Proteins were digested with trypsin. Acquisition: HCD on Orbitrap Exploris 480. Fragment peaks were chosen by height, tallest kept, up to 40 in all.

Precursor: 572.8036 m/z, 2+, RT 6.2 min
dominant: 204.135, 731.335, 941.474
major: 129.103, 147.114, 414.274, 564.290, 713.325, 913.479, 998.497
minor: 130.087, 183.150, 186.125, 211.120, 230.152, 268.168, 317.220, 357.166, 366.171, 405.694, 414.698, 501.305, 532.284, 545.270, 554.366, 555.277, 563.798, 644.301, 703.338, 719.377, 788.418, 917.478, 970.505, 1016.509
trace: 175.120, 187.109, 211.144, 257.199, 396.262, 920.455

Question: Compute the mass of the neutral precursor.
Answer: Mass (neutral) 1143.593 Da, computed as (m/z − 1.00728) × 2.

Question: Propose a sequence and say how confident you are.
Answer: ARESEASPLGK
Confidence: high, 99%
Other contenders: -

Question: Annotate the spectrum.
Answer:
731.34	b7
204.14	y2
941.47	b9
913.48	a9
414.27	y4
129.10	y1-H2O
998.50	b10
713.33	b7-H2O
564.29	p-NH3++
147.11	y1
130.09	y1-NH3
563.80	p-H2O++
186.13	y2-H2O
703.34	a7
644.30	b6
414.70	b8++
366.17	b7++
357.17	b7-H2O++
501.31	y5
405.69	b8-H2O++
970.51	a10
268.17	int PLG
317.22	y3
788.42	y8
183.15	int PL-CO
211.12	b2-NH3
396.26	y4-H2O
187.11	y2-NH3
211.14	int PL